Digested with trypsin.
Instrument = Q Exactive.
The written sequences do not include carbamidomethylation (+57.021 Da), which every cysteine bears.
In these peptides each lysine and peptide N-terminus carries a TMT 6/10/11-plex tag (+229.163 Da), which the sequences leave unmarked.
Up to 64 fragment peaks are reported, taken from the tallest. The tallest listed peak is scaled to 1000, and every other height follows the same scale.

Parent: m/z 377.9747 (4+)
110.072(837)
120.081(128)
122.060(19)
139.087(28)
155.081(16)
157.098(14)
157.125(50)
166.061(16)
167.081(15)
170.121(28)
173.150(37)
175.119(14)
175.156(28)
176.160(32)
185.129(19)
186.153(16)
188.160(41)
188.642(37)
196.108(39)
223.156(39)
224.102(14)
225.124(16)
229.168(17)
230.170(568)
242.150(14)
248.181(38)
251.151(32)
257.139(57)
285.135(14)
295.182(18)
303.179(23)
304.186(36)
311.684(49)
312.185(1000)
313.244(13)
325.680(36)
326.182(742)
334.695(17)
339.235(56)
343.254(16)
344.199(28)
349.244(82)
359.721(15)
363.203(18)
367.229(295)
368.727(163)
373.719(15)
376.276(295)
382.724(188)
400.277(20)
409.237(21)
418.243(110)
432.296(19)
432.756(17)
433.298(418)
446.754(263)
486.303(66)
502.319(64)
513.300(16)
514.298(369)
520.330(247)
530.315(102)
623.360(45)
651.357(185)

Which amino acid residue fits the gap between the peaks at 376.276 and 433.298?
With a residue mass of 57.021, glycine (G) matches the gap of 57.022.

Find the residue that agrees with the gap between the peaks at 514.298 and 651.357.
The difference is 137.059, which corresponds to histidine (H), residue mass 137.059.

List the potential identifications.
HFHLAGPSGK
Reliability: 0.99

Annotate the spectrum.
imm. H 110.07, imm. F 120.08, GP internal 155.08, LA internal 185.13, y1++ 188.64, HL-CO internal 223.16, intact tag 230.17, LAG internal 242.15, HL internal 251.15, FH-CO internal 257.14, FH internal 285.14, b3++ 326.18, a1 339.24, b1 367.23, prec-NH3++++ 373.72, y1 376.28, b4++ 382.72, b5-H2O++ 409.24, b5++ 418.24, y2 433.30, b6++ 446.75, a2 486.30, y3-H2O 502.32, b2 514.30, y3 520.33, a3 623.36, b3 651.36

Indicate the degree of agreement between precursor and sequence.
Computed m/z 377.9739, giving +2.1 ppm error.

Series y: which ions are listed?
y1, y2 and y3.